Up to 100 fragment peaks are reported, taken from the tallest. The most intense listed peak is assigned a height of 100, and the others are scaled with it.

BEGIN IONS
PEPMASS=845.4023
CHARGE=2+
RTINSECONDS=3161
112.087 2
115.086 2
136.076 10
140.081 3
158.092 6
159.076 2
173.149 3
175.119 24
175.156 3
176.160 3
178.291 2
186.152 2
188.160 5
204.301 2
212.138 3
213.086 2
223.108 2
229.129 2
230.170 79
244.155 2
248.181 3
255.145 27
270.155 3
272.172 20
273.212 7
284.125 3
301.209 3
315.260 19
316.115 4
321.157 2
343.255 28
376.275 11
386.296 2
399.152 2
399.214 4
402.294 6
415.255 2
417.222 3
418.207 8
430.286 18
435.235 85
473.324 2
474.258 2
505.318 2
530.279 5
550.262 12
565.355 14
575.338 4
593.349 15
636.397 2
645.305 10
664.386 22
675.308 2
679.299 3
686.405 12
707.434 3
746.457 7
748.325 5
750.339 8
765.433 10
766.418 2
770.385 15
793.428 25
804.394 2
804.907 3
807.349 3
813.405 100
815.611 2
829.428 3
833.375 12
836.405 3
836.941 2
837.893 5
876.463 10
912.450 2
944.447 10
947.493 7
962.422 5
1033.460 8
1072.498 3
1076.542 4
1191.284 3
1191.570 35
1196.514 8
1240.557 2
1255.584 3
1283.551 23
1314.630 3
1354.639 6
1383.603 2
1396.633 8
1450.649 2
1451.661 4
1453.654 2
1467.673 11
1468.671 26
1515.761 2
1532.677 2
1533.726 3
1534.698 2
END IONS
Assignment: (+229.16)-LSYAEM(+15.99)AEDYPR (99%)
Modified residues: a TMT 6/10/11-plex tag on the N-terminus and oxidation on M6; Calculated mass: 1688.7919 Da; Error: -1.1 ppm; Matched intensity: 71%; Backbone bonds with an ion: 11 of 11; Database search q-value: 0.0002; Neutral mass: 1688.790 Da; Order not fixed by the main ion series: none
Interpreted peaks:
* 813.405 = parent-CH4SO²⁺
* 435.235 = y3
* 230.170 = intact tag
* 1191.570 = b9-CH4SO
* 343.255 = b1
* 255.145 = y2-NH3
* 793.428 = b5
* 175.119 = y1
* 1283.551 = y11-CH4SO
* 664.386 = b4
* 272.172 = y2
* 315.260 = a1
* 430.286 = b2
* 593.349 = b3
* 565.355 = a3
* 550.262 = y4
* 833.375 = y7-CH4SO
* 876.463 = b6-CH4SO
* 765.433 = a5
* 136.076 = Imm-Y
* 1033.460 = y9-CH4SO
* 750.339 = y6
* 418.207 = y3-NH3
* 1196.514 = y10-CH4SO
* 402.294 = a2
* 1354.639 = b10-CH4SO
* 158.092 = y1-NH3
* 962.422 = y8-CH4SO
* 1076.542 = b8-CH4SO
* 575.338 = b3-H2O
* 316.115 = int AED
* 417.222 = y3-H2O
* 836.405 = parent-H2O²⁺
* 679.299 = y5
* 112.087 = Imm-R-NH3

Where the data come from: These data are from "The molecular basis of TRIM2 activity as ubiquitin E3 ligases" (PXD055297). The study covers Homo sapiens and Mus musculus. Sample conditions: method: TMT isobaric labelling, high pH reversed-phase fractionation, nanoLC-MS/MS DDA; fraction: fraction 7. Cleavage enzyme: trypsin. These are HCD spectra.